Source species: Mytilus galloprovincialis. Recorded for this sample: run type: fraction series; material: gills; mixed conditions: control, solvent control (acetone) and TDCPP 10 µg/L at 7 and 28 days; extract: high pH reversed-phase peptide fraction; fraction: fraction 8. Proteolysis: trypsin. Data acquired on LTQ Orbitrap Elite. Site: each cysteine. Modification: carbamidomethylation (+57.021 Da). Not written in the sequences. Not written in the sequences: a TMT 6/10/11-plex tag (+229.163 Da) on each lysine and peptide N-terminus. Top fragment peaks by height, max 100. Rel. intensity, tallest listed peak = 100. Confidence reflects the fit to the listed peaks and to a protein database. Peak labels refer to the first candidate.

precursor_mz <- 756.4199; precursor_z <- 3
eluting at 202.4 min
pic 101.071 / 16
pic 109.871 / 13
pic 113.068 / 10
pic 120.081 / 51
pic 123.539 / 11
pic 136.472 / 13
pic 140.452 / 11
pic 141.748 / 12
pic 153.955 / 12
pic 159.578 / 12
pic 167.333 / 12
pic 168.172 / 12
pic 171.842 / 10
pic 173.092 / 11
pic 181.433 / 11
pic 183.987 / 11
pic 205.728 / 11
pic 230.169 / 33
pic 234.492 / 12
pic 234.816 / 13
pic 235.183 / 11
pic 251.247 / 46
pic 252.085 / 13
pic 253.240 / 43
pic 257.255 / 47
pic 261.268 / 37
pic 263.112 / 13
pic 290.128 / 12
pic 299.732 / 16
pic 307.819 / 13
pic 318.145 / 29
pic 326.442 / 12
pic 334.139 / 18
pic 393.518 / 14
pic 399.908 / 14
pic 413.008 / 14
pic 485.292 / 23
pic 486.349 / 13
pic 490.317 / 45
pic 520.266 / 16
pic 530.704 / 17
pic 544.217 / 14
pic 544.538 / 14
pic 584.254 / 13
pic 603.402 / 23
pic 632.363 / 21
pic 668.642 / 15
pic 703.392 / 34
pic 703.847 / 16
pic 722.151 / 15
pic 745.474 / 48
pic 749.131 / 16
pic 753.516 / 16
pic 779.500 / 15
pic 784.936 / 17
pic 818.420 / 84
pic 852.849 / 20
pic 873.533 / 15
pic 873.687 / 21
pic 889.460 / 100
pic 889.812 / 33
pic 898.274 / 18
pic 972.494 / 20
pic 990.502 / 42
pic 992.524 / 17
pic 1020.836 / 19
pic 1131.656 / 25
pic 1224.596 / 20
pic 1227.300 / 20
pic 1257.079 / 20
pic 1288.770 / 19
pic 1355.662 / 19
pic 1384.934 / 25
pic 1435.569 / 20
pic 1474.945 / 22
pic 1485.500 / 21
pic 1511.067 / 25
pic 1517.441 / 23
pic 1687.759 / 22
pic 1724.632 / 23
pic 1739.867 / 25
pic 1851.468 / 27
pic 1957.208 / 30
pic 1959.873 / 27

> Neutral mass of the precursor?
The calculation (m/z − 1.00728) × 3 returns 2266.238 Da.

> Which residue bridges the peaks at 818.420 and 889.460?
The gap equals 71.040 and corresponds to alanine (A), which has a residue mass of 71.037.

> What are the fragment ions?
490.317 y2 | 603.402 y3 | 745.474 y5 | 873.533 y6 | 485.292 b3 | 632.363 b4 | 703.392 b5 | 818.420 b6 | 889.460 b7 | 990.502 b8 | 1224.596 b10 | 972.494 b8-H2O | 334.139 internal FAD | 101.071 imm(Q) | 120.081 imm(F) | 230.169 tag ion

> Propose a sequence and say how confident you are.
SPAFADATFSAVQAALNK (prob. 99%)